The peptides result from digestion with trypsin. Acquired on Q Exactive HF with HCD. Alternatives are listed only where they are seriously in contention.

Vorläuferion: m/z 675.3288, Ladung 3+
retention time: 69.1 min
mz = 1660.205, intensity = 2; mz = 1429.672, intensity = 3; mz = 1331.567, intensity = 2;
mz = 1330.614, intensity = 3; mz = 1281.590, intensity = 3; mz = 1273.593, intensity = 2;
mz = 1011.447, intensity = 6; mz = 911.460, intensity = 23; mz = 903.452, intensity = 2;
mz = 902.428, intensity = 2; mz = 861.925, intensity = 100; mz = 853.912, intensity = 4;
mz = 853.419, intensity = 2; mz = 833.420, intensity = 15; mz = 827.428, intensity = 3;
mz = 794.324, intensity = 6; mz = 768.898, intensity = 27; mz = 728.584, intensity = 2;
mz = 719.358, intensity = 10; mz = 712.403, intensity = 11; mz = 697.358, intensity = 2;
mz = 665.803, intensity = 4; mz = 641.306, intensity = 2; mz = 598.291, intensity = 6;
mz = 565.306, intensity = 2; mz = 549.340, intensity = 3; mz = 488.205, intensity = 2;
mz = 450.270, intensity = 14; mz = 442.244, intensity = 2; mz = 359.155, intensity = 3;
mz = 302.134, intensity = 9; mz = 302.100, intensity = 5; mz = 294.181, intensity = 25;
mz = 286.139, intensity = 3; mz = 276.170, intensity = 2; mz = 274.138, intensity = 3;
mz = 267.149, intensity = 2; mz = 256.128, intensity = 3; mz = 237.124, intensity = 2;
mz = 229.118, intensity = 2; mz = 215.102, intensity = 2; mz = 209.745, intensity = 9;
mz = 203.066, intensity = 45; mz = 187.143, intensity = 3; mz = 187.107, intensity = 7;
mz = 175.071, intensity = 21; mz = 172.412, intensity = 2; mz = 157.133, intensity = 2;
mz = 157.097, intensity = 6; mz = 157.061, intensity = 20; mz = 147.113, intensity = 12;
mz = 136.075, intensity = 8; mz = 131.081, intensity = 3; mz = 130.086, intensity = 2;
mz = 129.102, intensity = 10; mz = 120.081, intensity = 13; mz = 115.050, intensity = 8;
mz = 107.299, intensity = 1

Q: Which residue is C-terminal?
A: Lysine, written K.

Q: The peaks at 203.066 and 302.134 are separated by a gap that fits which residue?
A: The residue mass of valine (V) is 99.068, which matches the gap of 99.068.

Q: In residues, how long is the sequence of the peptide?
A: It has 18 residues.

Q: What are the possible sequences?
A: SDVGEVRPNNEDYVGVFK - very strong

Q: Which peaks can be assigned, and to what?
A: {"Imm-F": 120.081, "y1-H2O": 129.102, "y1-NH3": 130.086, "Imm-Y": 136.075, "y1": 147.113, "internal-VG": 157.097, "a2": 175.071, "internal-DV-CO": 187.107, "b2": 203.066, "internal-DV": 215.102, "internal-EV": 229.118, "a3": 274.138, "y2-H2O": 276.170, "internal-VGE": 286.139, "y2": 294.181, "b3": 302.134, "b4": 359.155, "internal-GEVR": 442.244, "y4": 450.270, "y5": 549.340, "y11^2+": 641.306, "y6": 712.403, "y12^2+": 719.358, "y13^2+": 768.898, "y7": 827.428, "y14^2+": 833.420, "y15-NH3^2+": 853.419, "y15^2+": 861.925, "y16^2+": 911.460}

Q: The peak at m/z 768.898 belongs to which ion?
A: m/z 768.898 is y13^2+: the last 13 residues (VRPNNEDYVGVFK), charge 2+.